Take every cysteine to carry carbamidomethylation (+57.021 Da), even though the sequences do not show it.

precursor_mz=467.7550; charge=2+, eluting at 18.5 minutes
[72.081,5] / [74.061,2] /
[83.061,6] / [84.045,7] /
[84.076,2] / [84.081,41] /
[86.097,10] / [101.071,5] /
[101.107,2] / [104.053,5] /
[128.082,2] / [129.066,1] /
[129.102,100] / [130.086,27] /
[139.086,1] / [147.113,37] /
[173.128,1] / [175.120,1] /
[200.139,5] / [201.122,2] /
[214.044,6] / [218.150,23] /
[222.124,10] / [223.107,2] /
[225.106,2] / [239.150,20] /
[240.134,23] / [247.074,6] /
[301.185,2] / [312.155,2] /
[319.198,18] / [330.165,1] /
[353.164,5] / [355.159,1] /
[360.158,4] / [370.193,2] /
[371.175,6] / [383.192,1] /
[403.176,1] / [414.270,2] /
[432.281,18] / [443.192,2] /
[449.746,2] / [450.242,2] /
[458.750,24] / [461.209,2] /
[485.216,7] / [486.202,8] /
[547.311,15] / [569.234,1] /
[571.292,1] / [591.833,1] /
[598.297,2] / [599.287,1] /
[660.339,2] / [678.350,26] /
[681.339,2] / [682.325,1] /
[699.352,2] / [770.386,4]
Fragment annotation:
147.113: y1
218.150: y2
319.198: y3
432.281: y4
547.311: y5
678.350: y6
129.102: y1-H2O
130.086: y1-NH3
200.139: y2-H2O
201.122: y2-NH3
301.185: y3-H2O
414.270: y4-H2O
660.339: y6-H2O
239.150: b2-H2O
240.134: b2-NH3
370.193: b3-H2O
371.175: b3-NH3
485.216: b4-H2O
486.202: b4-NH3
598.297: b5-H2O
599.287: b5-NH3
699.352: b6-H2O
770.386: b7-H2O
101.071: a1
458.750: precursor-H2O^2+
247.074: int MD
312.155: int DLT-H2O
330.165: int DLT
360.158: int MDL
461.209: int MDLT
74.061: imm(T)
84.045: imm(Q-NH3)
84.081: imm(K-NH3)
86.097: imm(L/I)
101.107: imm(K)
104.053: imm(M)
Top candidate: QKMDLTAK 99%
Mods: none
Formula: C39H71N11O13S
Backbone bonds with an ion: 6 of 7
Order not fixed by the main ion series: Q1-K2

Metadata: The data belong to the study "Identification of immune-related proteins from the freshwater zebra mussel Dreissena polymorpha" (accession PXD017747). The sample originates from Dreissena polymorpha. Protein digestion was performed with trypsin. The peptides were measured on Q Exactive HF.